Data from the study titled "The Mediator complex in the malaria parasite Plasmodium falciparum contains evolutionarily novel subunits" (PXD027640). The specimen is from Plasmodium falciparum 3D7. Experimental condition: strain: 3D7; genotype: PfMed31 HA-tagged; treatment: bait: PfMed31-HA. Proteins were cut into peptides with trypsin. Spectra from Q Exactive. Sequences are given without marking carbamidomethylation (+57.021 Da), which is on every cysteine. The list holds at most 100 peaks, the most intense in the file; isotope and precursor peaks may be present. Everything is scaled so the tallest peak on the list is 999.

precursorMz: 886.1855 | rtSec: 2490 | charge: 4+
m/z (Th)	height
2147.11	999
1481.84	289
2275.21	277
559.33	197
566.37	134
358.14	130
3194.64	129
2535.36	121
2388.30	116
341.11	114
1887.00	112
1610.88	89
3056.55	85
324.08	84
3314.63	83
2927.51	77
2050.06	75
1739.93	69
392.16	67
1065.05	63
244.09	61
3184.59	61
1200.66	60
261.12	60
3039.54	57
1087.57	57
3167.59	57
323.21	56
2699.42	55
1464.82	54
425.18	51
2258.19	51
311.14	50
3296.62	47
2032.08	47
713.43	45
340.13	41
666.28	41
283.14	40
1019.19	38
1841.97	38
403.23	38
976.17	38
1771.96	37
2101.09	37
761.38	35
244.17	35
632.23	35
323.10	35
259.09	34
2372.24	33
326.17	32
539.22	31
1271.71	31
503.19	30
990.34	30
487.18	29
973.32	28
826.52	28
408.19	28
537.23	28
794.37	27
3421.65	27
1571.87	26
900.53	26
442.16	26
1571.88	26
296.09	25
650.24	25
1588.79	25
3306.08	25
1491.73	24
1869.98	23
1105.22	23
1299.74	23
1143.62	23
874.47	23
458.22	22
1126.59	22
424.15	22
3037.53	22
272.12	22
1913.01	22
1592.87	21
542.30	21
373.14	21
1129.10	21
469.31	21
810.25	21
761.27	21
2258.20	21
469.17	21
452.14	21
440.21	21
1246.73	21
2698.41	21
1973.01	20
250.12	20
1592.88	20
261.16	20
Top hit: NNEEENNYFIKPYFEEPLKNEILDRVER 99%
Calculated mass: 3540.7161 Da; Precursor error: -0.9 ppm; Matched intensity: 68%; Bonds covered: 19 of 27; From protein: Mediator of RNA polymerase II transcription subunit 21, putative (PF3D7_1126400, Q8IIA0); Residues: 85-112; Protein's organism: Plasmodium falciparum; Neutral mass: 3540.713 Da; Residues the ladder does not order: P17-L18, N20-E21, I22-D24, V26-R28
Fragment matches:
mz,ion
244.09,internal-NE
259.09,internal-EE
261.12,internal-PY
261.16,internal-FI
283.14,internal-YF-CO
311.14,internal-YF
340.13,b3-H2O
341.11,b3-NH3
358.14,b3
373.14,internal-NEE
392.16,internal-NNY
403.23,y3
408.19,internal-PYF
425.18,internal-NYF
469.17,b4-H2O
487.18,b4
537.23,internal-PYFE
539.22,internal-NNYF
542.30,y4-NH3
559.33,y4
666.28,internal-PYFEE
900.53,y7
976.17,y23³⁺
990.34,b8-NH3
1019.19,y24³⁺
1065.05,y17-H2O²⁺
1105.22,y26³⁺
1126.59,y9-NH3
1129.10,y18-H2O²⁺
1143.62,y9
1271.71,y10
1464.82,y12-NH3
1481.84,y12
1592.87,y13-H2O
1610.88,y13
1739.93,y14
1869.98,y15-NH3
1887.00,y15
2050.06,y16
2147.11,y17
2258.19,y18-NH3
2275.21,y18
2388.30,y19
2535.36,y20
2698.41,y21
2699.42,y21 M+1
3037.53,y24-H2O
3167.59,y25-NH3
3184.59,y25
3296.62,y26-NH3